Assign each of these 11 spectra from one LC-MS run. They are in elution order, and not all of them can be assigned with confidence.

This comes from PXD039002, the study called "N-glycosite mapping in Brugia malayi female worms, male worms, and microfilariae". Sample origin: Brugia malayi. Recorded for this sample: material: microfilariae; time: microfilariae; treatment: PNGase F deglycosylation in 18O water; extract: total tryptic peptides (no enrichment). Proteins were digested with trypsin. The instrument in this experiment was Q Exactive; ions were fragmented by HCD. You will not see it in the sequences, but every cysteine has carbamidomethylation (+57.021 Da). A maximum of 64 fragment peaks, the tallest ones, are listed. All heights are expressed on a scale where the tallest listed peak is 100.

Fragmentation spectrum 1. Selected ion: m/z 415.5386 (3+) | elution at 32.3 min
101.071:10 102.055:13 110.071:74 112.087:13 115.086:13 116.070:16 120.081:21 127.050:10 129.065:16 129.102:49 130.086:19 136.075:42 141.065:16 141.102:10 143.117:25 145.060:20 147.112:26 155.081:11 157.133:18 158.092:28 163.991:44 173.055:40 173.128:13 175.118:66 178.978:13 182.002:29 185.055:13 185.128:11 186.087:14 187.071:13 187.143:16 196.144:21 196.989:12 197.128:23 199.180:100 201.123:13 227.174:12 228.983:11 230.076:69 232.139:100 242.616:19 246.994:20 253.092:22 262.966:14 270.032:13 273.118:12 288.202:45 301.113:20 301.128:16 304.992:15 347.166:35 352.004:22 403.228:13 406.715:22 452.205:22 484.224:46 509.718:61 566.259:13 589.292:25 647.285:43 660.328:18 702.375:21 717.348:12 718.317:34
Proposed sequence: IIDGGAAYHDGR (almost certain, 99%)
Modified residues: none
Formula: C53H81N17O18
Explained intensity: 56%
From protein: BMA-DLG-1 (Bma-dlg-1, A0A0I9N4K6)
Taxon: Brugia malayi
Labelled peaks: 175.118 y1, 232.139 y2, 347.166 y3, 484.224 y4, 242.616 y4(2+), 647.285 y5, 718.317 y6, 452.205 y9(2+), 509.718 y10(2+), 566.259 y11(2+), 227.174 b2, 158.092 y1-NH3, 199.180 a2, 101.071 internal GA-CO, 129.065 internal GA, 145.060 internal DG-CO, 173.055 internal DG, 186.087 internal GGA, 230.076 internal DGG, 253.092 internal HD, 301.113 internal DGGA, 301.128 internal YH, 110.071 imm(H), 112.087 imm(R-NH3), 136.075 imm(Y)

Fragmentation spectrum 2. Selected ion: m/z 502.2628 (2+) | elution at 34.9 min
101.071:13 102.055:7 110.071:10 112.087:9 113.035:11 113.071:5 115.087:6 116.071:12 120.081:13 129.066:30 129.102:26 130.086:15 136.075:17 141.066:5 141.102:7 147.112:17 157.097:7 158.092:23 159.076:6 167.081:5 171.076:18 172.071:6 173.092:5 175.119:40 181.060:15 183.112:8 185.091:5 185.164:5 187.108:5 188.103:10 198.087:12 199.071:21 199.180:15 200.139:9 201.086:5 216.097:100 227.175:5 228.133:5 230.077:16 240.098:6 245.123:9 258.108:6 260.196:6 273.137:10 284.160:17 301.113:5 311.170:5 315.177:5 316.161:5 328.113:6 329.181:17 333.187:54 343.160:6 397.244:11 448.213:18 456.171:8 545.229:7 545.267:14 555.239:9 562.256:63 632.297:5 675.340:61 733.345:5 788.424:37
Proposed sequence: TNIINDASR (almost certain, 99%)
Modified residues: none
Formula: C40H70N14O16
Explained intensity: 60%
From protein: BMA-HSP-43, isoform a (Bma-hsp-43, A0A1P6CGY2)
Taxon: Brugia malayi
Labelled peaks: 175.119 y1, 333.187 y3, 448.213 y4, 562.256 y5, 675.340 y6, 788.424 y7, 216.097 b2, 329.181 b3, 158.092 y1-NH3, 245.123 y2-NH3, 315.177 y3-H2O, 316.161 y3-NH3, 545.229 y5-NH3, 198.087 b2-H2O, 199.071 b2-NH3, 311.170 b3-H2O, 188.103 a2, 141.066 internal AS-H2O, 159.076 internal AS, 199.180 internal II-CO, 200.139 internal NI-CO, 227.175 internal II, 228.133 internal NI, 230.077 internal ND, 301.113 internal NDA, 343.160 internal IND, 112.087 imm(R-NH3)

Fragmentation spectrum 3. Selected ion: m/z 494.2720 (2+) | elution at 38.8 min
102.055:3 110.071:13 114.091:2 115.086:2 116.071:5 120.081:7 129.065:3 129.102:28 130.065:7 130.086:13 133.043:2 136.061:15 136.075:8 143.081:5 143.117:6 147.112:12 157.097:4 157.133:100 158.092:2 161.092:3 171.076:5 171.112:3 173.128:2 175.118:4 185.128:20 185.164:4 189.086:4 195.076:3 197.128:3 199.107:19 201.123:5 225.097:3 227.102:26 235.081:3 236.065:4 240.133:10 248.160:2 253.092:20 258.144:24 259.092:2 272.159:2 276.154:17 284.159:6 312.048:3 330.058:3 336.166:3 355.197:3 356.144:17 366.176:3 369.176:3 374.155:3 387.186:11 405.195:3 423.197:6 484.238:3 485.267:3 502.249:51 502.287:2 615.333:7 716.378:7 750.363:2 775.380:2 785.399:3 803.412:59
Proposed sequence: AISTLPEEK (almost certain, 99%)
Modified residues: none
Formula: C43H74N10O16
Explained intensity: 72%
From protein: BMA-RAN-3, isoform c (Bma-ran-3, A0A1I9G6L6)
Taxon: Brugia malayi
Labelled peaks: 147.112 y1, 276.154 y2, 405.195 y3, 502.249 y4, 615.333 y5, 716.378 y6, 803.412 y7, 185.128 b2, 272.159 b3, 129.102 y1-H2O, 130.086 y1-NH3, 258.144 y2-H2O, 387.186 y3-H2O, 484.238 y4-H2O, 785.399 y7-H2O, 355.197 b4-H2O, 157.133 a2, 485.267 parent-H2O(2+), 161.092 internal ST-CO, 171.076 internal ST-H2O, 173.128 internal IS-CO, 189.086 internal ST, 199.107 internal PE-CO, 201.123 internal IS, 227.102 internal PE, 259.092 internal EE, 356.144 internal PEE, 102.055 imm(E)

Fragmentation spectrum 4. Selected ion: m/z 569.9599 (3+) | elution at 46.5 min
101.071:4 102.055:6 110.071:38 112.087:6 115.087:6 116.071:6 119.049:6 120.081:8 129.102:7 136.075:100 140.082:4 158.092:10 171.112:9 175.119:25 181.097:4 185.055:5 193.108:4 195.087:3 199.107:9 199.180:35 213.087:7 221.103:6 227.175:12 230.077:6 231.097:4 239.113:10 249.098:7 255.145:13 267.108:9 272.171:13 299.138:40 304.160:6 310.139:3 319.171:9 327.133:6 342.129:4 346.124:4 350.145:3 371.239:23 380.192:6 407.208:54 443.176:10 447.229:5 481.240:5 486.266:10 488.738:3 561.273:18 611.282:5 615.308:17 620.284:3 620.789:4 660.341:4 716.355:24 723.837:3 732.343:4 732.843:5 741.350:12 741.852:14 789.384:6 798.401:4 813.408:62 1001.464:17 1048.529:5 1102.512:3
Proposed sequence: IILEHTPDEVNQSGR (almost certain, 99%)
Modified residues: none
Formula: C72H118N22O26
Explained intensity: 35%
From protein: BMA-LAM-3 (bma-lam-3, A0A0I9N666)
Taxon: Brugia malayi
Labelled peaks: 175.119 y1, 319.171 y3, 447.229 y4, 561.273 y5, 660.341 y6, 789.384 y7, 1001.464 y9, 1102.512 y10, 620.284 y11(2+), 741.350 y13(2+), 227.175 b2, 1048.529 b9, 158.092 y1-NH3, 611.282 y11-H2O(2+), 732.343 y13-H2O(2+), 732.843 y13-NH3(2+), 199.180 a2, 342.129 internal PDE, 380.192 internal LEH, 443.176 internal TPDE, 481.240 internal LEHT, 101.071 imm(Q), 102.055 imm(E), 110.071 imm(H), 112.087 imm(R-NH3), 620.789 y11(2+) M+1, 741.852 y13(2+) M+1

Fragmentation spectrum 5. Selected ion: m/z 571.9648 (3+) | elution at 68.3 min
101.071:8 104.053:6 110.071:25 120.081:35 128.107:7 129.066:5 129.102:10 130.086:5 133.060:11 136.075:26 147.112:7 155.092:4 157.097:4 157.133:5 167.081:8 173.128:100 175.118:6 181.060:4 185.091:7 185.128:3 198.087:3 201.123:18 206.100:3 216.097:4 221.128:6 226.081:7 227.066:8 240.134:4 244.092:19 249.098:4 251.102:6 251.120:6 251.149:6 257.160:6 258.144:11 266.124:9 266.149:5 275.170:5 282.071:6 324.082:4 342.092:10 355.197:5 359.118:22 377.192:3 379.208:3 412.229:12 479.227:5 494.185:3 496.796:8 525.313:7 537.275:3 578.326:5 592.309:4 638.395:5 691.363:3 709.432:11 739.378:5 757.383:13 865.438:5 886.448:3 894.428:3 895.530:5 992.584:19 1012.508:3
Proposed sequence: SLDQDYPSVALLHQK (almost certain, 99%)
Modified residues: none
Formula: C76H120N20O25
Explained intensity: 68%
From protein: Integrin beta (bma-pat-3, A0A0K0JT35)
Taxon: Brugia malayi
Labelled peaks: 147.112 y1, 275.170 y2, 412.229 y3, 525.313 y4, 638.395 y5, 709.432 y6, 895.530 y8, 992.584 y9, 496.796 y9(2+), 578.326 y10(2+), 757.383 y13(2+), 201.123 b2, 129.102 y1-H2O, 130.086 y1-NH3, 257.160 y2-H2O, 258.144 y2-NH3, 691.363 y12-NH3(2+), 173.128 a2, 157.097 internal PS-CO, 157.133 internal AL-CO, 167.081 internal PS-H2O, 185.091 internal PS, 185.128 internal AL, 216.097 internal DQ-CO, 244.092 internal DQ, 251.149 internal LH, 266.124 internal HQ, 355.197 internal PSVA, 359.118 internal DQD, 379.208 internal LHQ, 101.071 imm(Q), 110.071 imm(H), 136.075 imm(Y)

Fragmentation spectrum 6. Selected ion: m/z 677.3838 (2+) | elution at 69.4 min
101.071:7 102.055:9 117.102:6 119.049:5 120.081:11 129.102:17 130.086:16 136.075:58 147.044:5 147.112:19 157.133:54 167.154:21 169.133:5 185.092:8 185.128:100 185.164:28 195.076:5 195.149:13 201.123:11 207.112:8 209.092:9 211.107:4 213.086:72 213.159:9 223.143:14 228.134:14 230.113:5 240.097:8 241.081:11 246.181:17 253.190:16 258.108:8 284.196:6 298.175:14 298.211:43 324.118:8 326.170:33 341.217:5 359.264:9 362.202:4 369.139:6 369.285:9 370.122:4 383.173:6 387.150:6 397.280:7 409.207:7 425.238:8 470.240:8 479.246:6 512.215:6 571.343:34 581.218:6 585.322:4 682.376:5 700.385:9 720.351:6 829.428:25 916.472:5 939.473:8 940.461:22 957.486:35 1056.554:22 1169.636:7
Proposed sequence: IALVQEEPDIVK (almost certain, 99%)
Modified residues: none
Formula: C61H104N14O20
Explained intensity: 72%
Labelled peaks: 147.112 y1, 246.181 y2, 359.264 y3, 571.343 y5, 700.385 y6, 829.428 y7, 957.486 y8, 479.246 y8(2+), 1056.554 y9, 1169.636 y10, 585.322 y10(2+), 185.128 b2, 298.211 b3, 397.280 b4, 129.102 y1-H2O, 130.086 y1-NH3, 682.376 y6-H2O, 939.473 y8-H2O, 940.461 y8-NH3, 470.240 y8-H2O(2+), 157.133 a2, 369.285 a4, 185.092 internal PD-CO, 185.164 internal LV-CO, 213.086 internal PD, 213.159 internal LV, 228.134 internal VQ, 230.113 internal QE-CO, 240.097 internal QE-H2O, 258.108 internal QE, 284.196 internal ALV, 326.170 internal PDI, 341.217 internal LVQ, 369.139 internal QEE-H2O, 387.150 internal QEE, 425.238 internal PDIV, 101.071 imm(Q), 102.055 imm(E)

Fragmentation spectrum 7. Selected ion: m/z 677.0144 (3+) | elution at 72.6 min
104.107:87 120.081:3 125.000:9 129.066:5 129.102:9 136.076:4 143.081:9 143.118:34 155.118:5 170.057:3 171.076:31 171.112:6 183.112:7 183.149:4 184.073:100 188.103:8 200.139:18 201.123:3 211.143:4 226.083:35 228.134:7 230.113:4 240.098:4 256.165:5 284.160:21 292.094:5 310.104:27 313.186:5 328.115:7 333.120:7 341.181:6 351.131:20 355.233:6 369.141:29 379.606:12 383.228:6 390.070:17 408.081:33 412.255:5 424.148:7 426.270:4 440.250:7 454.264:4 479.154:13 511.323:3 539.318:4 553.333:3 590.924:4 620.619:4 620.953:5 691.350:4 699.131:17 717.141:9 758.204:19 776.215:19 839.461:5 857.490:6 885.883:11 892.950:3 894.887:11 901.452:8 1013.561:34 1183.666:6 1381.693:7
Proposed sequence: NLEQTDLDDKPLLNCIK (about even, 60%)
Labelled peaks: 857.490 y7, 901.452 y15(2+), 228.134 b2, 129.102 y1-H2O, 892.950 y15-NH3(2+), 200.139 a2

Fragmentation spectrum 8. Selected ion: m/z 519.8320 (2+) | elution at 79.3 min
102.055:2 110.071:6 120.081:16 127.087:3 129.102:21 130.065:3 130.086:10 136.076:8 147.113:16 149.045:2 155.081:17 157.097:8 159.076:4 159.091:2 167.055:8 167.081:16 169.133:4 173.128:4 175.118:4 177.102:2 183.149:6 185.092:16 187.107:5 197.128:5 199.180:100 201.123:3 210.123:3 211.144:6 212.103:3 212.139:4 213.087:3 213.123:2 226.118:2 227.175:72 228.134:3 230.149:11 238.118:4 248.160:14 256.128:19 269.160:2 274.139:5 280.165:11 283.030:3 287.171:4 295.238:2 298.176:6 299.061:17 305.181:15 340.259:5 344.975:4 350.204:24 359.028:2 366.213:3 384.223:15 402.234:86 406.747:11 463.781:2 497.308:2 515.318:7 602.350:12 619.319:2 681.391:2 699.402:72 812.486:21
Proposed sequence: LLLPSLPGTK (almost certain, 99%)
Modified residues: none
Formula: C49H87N11O13
Explained intensity: 83%
From protein: Fibronectin type III domain containing protein (Bm4801, A0A4E9F3V9)
Taxon: Brugia malayi
Labelled peaks: 147.113 y1, 248.160 y2, 305.181 y3, 402.234 y4, 515.318 y5, 602.350 y6, 699.402 y7, 350.204 y7(2+), 812.486 y8, 406.747 y8(2+), 227.175 b2, 340.259 b3, 129.102 y1-H2O, 130.086 y1-NH3, 230.149 y2-H2O, 287.171 y3-H2O, 384.223 y4-H2O, 497.308 y5-H2O, 681.391 y7-H2O, 199.180 a2, 127.087 internal PG-CO, 155.081 internal PG, 157.097 internal PS-CO, 159.076 internal GT, 167.081 internal PS-H2O, 173.128 internal SL-CO, 183.149 internal LP-CO, 185.092 internal PS, 201.123 internal SL, 211.144 internal LP, 238.118 internal PGT-H2O, 256.128 internal PGT, 280.165 internal LPS-H2O, 298.176 internal LPS

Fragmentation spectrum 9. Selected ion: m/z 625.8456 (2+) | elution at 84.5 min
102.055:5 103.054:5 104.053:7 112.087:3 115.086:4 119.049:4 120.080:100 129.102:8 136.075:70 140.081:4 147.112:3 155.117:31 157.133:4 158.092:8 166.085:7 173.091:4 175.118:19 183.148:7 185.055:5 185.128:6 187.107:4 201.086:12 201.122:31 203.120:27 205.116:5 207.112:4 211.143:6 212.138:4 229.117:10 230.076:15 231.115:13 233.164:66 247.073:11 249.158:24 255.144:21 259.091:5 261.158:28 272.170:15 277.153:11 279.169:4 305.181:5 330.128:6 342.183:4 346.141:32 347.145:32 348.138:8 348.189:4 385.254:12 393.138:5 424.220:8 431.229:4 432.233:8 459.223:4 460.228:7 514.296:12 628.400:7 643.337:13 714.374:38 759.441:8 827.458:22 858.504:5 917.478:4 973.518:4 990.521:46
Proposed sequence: FIYLAEELPR (almost certain, 99%)
Modified residues: none
Formula: C60H91N13O16
Explained intensity: 63%
From protein: Bm9063 (bma-abhd-12.2, A0A0K0JXZ1)
Taxon: Brugia malayi
Labelled peaks: 175.118 y1, 272.170 y2, 385.254 y3, 514.296 y4, 643.337 y5, 714.374 y6, 827.458 y7, 990.521 y8, 261.158 b2, 424.220 b3, 158.092 y1-NH3, 255.144 y2-NH3, 233.164 a2, 157.133 internal LA-CO, 173.091 internal AE-CO, 183.148 internal LP-CO, 185.128 internal LA, 201.086 internal AE, 211.143 internal LP, 249.158 internal IY-CO, 259.091 internal EE, 277.153 internal IY, 330.128 internal AEE, 348.189 internal YLA, 102.055 imm(E), 112.087 imm(R-NH3), 120.080 imm(F), 136.075 imm(Y)

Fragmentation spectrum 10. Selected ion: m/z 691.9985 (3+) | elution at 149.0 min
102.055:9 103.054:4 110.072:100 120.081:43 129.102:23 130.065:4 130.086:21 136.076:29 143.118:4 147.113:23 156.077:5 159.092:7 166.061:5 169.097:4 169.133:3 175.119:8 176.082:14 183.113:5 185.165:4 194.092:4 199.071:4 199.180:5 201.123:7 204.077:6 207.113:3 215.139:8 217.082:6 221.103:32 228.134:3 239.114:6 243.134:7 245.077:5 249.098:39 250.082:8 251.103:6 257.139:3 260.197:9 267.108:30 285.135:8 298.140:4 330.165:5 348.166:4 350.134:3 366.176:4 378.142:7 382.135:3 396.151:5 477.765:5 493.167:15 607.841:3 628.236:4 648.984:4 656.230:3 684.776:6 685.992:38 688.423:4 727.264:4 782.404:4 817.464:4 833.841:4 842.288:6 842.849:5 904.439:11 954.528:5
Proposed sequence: EHEDYADLFHEVSELIK (almost certain, 99%)
Modified residues: none
Formula: C93H136N22O32
Explained intensity: 77%
From protein: Bm14022 (Bm14022, A0A1P6BMR6)
Taxon: Brugia malayi
Labelled peaks: 147.113 y1, 260.197 y2, 688.423 y6, 817.464 y7, 954.528 y8, 477.765 y8(2+), 607.841 y10(2+), 782.404 y13(2+), 904.439 y15(2+), 648.984 y16(3+), 267.108 b2, 396.151 b3, 129.102 y1-H2O, 130.086 y1-NH3, 249.098 b2-H2O, 378.142 b3-H2O, 493.167 b4-H2O, 656.230 b5-H2O, 727.264 b6-H2O, 842.288 b7-H2O, 684.776 b11-H2O(2+), 102.055 a1, 239.114 a2, 685.992 parent-H2O(3+), 199.071 internal SE-H2O, 215.139 internal EL-CO, 217.082 internal SE, 243.134 internal EL, 245.077 internal ED, 257.139 internal FH-CO, 285.135 internal FH, 330.165 internal SEL, 348.166 internal HEV-H2O, 350.134 internal DYA, 366.176 internal HEV, 382.135 internal HED, 110.072 imm(H), 120.081 imm(F), 136.076 imm(Y)

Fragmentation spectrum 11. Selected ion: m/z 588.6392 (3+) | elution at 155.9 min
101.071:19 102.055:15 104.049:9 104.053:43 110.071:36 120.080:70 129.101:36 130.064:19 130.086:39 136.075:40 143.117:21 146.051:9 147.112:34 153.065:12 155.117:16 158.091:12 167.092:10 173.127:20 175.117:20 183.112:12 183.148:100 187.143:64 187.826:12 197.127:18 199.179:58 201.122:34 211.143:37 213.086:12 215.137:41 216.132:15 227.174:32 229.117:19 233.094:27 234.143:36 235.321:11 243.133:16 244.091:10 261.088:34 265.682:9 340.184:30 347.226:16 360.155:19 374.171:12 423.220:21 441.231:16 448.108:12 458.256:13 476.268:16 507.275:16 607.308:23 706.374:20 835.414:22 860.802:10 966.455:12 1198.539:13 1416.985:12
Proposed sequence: LLPIETMMEVMELSK (almost certain, 99%)
Modified residues: none
Formula: C77H134N16O24S3
Explained intensity: 38%
Labelled peaks: 147.112 y1, 234.143 y2, 347.226 y3, 476.268 y4, 607.308 y5, 706.374 y6, 835.414 y7, 966.455 y8, 1198.539 y10, 227.174 b2, 129.101 y1-H2O, 130.086 y1-NH3, 216.132 y2-H2O, 458.256 y4-H2O, 199.179 a2, 340.184 internal PIE, 360.155 internal MEV, 374.171 internal MEL, 441.231 internal PIET, 102.055 imm(E), 104.053 imm(M)